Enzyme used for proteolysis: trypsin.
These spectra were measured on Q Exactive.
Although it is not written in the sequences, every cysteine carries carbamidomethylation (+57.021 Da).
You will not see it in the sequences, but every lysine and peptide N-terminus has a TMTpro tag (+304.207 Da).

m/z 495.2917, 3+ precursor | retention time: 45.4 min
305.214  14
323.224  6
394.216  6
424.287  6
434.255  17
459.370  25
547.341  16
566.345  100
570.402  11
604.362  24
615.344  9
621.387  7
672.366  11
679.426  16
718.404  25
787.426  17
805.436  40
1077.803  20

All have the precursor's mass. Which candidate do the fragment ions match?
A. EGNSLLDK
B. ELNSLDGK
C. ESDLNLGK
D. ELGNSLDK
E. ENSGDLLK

(D)
b and y ions with a match: 4 for A, 2 for B, 1 for C, 7 for D and 1 for E.

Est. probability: 0.99
Marked peaks:
y2 566.35
b5 805.44
b4 718.40
b3 604.36
b1 434.26
b5-H2O 787.43
y3 679.43
b2 547.34
intact tag 305.21